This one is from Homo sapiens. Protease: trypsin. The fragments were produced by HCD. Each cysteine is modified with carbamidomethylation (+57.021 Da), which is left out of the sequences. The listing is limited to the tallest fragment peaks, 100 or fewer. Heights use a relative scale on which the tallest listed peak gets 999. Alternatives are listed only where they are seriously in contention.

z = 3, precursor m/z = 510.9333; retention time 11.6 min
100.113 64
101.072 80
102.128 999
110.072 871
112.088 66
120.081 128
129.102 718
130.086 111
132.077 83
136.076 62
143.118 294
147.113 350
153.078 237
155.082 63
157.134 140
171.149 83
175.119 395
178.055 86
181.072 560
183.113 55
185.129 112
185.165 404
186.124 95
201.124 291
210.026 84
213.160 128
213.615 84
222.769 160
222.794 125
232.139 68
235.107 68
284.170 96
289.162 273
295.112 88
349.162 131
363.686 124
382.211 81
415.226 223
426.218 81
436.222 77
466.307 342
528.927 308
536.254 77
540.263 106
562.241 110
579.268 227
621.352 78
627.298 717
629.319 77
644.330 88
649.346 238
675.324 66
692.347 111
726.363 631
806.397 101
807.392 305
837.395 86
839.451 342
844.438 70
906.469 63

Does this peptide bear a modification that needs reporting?
Yes. On the peptide: carbamylation on the N-terminus.

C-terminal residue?
R (arginine).

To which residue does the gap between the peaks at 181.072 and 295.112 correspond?
Observed difference: 114.040. Matching residue: asparagine (N). Residue mass: 114.043.

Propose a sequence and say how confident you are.
[Carbamyl]-HNVQGIIVSNHGGR
Confidence: 99%

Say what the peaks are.
101.072 immonium Q, 110.072 immonium H, 112.088 immonium R-NH3, 153.078 a1, 175.119 y1, 181.072 b1, 185.165 internal IV-CO, 213.160 internal IV, 213.615 y4^2+, 232.139 y2, 289.162 y3, 295.112 b2, 363.686 y7^2+, 426.218 y4, 540.263 y5, 562.241 b5-NH3, 579.268 b5, 627.298 y6, 675.324 b6-NH3, 692.347 b6, 726.363 y7, 839.451 y8

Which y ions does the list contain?
y1, y2, y3, y4, y5, y6, y7 and y8.